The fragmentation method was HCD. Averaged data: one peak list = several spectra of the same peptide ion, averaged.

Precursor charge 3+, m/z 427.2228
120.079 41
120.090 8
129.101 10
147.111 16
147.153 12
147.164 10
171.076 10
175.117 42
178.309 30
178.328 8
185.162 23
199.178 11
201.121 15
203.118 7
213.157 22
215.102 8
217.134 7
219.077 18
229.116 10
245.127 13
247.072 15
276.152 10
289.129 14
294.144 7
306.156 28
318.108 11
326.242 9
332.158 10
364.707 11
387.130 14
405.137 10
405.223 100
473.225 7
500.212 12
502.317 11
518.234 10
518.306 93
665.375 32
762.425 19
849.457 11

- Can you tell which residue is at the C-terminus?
  Arginine, symbol R.

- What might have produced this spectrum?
  1) IDMASPFIVMR - very high, 99%

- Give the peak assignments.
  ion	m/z
imm. F	120.08
y(1)	175.12
internal IV-CO	185.16
a(2)	201.12
y(3)++	203.12
internal IV	213.16
internal PF-CO	217.13
internal DM-CO	219.08
b(2)	229.12
internal PF	245.13
internal DM	247.07
y(2)-NH3	289.13
y(2)	306.16
internal DMA	318.11
a(3)	332.16
internal DMAS	405.14
y(3)	405.22
b(5)-H2O	500.21
y(4)	518.31
y(5)	665.38
y(6)	762.43
y(7)	849.46

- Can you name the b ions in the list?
  b2.

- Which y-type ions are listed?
  y1, y2, y3, y4, y5, y6 and y7.

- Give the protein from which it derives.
  Glutamine--tRNA ligase (glnS, P00962), residues 177 to 187.

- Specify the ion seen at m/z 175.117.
  m/z: 175.117 | Ion: y(1) | Description: the last residue (R), charge 1+